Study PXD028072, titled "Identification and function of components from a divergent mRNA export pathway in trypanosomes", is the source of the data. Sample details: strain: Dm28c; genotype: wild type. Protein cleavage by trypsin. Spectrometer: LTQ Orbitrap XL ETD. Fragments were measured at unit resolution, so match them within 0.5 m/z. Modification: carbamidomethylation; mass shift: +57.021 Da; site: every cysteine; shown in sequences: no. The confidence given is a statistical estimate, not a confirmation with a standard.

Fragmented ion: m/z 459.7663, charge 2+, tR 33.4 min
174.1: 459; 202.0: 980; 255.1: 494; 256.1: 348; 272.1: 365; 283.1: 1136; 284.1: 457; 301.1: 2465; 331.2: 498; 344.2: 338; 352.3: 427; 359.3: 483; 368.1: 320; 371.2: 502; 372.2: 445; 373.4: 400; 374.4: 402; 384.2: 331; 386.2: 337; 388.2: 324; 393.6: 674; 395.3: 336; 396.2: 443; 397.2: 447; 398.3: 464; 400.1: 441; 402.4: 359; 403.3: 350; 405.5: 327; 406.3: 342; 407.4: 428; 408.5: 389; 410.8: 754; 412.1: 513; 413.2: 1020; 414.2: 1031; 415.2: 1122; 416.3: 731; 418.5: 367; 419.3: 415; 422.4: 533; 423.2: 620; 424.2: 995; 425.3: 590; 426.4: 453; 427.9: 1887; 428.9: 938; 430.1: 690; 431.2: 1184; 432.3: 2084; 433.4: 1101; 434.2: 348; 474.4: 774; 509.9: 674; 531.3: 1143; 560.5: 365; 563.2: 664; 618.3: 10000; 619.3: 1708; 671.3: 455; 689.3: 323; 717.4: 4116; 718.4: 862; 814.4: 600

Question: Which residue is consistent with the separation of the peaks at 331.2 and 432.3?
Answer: Observed 101.1, residue mass 101.0, matched to threonine (T).

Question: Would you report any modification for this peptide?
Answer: Nope.

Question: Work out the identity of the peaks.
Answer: 331.2 [y3] | 432.3 [y4] | 531.3 [y5] | 618.3 [y6] | 717.4 [y7] | 202.0 [b2] | 301.1 [b3] | 388.2 [b4] | 414.2 [y4-H2O] | 415.2 [y4-NH3] | 283.1 [b3-H2O] | 371.2 [b4-NH3] | 174.1 [a2] | 619.3 [y6 iso1] | 718.4 [y7 iso1]

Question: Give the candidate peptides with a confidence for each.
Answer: NSVSVTIAK (prob. 99%)

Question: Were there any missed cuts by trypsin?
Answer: Missed cleavages: none.

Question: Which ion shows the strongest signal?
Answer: m/z 618.3 is identified as y6, representing the last 6 residues (SVTIAK), charge 1+.

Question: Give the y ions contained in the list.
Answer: y3, y4, y5, y6 and y7.